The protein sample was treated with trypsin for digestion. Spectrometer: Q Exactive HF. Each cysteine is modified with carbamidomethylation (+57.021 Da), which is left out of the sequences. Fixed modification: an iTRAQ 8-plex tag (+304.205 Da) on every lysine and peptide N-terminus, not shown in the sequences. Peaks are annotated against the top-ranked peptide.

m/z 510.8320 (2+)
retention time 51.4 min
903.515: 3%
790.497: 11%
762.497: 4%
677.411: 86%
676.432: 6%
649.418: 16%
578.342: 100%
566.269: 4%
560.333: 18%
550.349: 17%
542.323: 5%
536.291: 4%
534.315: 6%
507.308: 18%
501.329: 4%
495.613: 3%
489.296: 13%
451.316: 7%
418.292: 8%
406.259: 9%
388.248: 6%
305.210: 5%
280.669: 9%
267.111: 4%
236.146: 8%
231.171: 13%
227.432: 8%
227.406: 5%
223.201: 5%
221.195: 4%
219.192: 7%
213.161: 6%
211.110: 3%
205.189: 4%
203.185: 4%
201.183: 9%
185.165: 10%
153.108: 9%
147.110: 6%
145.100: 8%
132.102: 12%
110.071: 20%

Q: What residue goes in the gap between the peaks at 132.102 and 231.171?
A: The separation is 99.069, consistent with valine (V) at residue mass 99.068.

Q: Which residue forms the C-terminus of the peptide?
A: L/I (leucine or isoleucine).

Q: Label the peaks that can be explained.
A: 578.342 = b3+; 677.411 = b4+; 560.333 = b3-H2O+; 507.308 = b2+; 550.349 = a3+; 649.418 = a4+; 231.171 = y2+; 489.296 = b2-H2O+; 132.102 = y1+; 790.497 = b5+; 406.259 = b1+; 213.161 = y2-H2O+; 305.210 = intact tag; 762.497 = a5+

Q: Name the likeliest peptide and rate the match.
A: {"TTAVIVL": 0.99}

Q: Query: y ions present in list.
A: y1 and y2.